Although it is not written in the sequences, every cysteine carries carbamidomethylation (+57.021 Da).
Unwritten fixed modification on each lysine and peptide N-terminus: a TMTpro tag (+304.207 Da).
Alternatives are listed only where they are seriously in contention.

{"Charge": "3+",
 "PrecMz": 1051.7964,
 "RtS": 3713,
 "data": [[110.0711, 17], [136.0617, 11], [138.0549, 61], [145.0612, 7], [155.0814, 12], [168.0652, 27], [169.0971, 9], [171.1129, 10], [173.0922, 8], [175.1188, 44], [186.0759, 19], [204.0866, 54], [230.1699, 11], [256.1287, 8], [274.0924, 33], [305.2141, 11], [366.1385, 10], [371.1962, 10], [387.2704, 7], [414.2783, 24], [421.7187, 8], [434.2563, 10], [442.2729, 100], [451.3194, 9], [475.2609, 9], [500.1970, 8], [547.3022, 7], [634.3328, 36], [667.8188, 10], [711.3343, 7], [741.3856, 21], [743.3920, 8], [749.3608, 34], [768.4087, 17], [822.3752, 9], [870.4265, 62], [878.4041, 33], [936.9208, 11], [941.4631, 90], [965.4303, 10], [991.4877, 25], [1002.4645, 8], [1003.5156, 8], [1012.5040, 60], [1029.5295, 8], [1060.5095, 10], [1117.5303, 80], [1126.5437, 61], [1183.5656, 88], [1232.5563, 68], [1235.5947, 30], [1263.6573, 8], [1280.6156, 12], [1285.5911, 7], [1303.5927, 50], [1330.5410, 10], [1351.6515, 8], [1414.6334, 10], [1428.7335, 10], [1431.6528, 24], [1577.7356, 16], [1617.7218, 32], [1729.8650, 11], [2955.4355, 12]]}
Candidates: {"HPSDEAANGPASGEQADGS[+79.9663]LEDSCIVR": "99%"}
Chemical formula: C118[13C]7H199N36[15N]2O53PS | Calculated monoisotopic mass: 3152.3679 Da | Mass error: -0.2 ppm | Matched intensity: 72% | Backbone bonds with an ion: 17 of 26 | Source protein: Sphingomyelin phosphodiesterase 3 (Smpd3, O35049) | Location: 218-244 | Neutral mass: 3152.367 Da | Residues whose order the peaks leave open: P2-D4, S12-A16, D17-S19, I25-V26
Annotation:
* 110.0711 = imm(H)
* 145.0612 = int SG
* 155.0814 = int GP
* 169.0971 = int PA
* 175.1188 = y1
* 256.1287 = int PAS
* 305.2141 = tag ion
* 371.1962 = b4^2
* 387.2704 = y3
* 414.2783 = a1
* 442.2729 = b1
* 500.1970 = int PSDEA
* 547.3022 = y4
* 634.3328 = y5
* 667.8188 = b11-NH3^2
* 711.3343 = b12-NH3^2
* 741.3856 = b4
* 749.3608 = y6
* 870.4265 = b5
* 878.4041 = y7
* 936.9208 = y18-H3PO4^2
* 941.4631 = b6
* 965.4303 = y19-H3PO4^2
* 991.4877 = y8
* 1012.5040 = b7
* 1060.5095 = y9-H3PO4
* 1117.5303 = y10-H3PO4
* 1126.5437 = b8
* 1183.5656 = b9
* 1232.5563 = y11-H3PO4
* 1280.6156 = b10
* 1303.5927 = y12-H3PO4
* 1330.5410 = y11
* 1351.6515 = b11
* 1431.6528 = y13-H3PO4
* 1617.7218 = y15-H3PO4

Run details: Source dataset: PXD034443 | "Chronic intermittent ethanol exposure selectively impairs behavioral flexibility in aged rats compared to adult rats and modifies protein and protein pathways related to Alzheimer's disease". Organism: Rattus norvegicus. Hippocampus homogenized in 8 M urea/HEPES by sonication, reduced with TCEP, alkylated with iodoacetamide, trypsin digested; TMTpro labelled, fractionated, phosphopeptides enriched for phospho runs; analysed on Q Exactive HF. Conditions of this sample: material: hippocampus; time: young adult (8 weeks old at start); extract: phosphopeptide enrichment; tmt mix: ethanol gavage and water gavage rats; fraction: 3. Proteins were proteolysed with trypsin. Acquired on Q Exactive HF.